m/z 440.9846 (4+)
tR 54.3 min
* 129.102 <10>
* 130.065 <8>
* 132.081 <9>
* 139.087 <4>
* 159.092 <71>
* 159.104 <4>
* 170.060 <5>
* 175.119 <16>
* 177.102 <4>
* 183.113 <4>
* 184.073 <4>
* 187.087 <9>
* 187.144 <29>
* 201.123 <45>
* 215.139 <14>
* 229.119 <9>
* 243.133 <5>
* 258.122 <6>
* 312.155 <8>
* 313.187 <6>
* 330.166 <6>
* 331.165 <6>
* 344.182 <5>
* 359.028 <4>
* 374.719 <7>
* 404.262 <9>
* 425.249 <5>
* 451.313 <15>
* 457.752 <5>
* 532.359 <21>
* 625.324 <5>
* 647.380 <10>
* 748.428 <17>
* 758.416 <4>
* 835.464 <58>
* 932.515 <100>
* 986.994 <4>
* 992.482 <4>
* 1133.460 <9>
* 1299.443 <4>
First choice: DLTLEAWPSTDKTKR, probability 99%
Modifications: none
Error: -0.7 ppm
Explained intensity: 79%
Bond coverage: 9 of 14
Organism: Homo sapiens
Precursor neutral mass: 1759.909 Da
Peak labels:
159.092 immonium W
175.119 y1
187.144 LT-CO internal
201.123 a2
215.139 LT internal
229.119 b2
243.133 LE internal
258.122 AW internal
312.155 b3-H2O
330.166 b3
344.182 TLE internal
374.719 y6^2
404.262 y3
457.752 y8-H2O^2
532.359 y4
625.324 b6-H2O
647.380 y5
748.428 y6
835.464 y7
932.515 y8

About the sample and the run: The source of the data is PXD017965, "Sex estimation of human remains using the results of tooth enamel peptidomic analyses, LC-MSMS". The sample was taken from Homo sapiens. Peptides analyzed as is, no protease digest. The measurements were made on Q Exactive.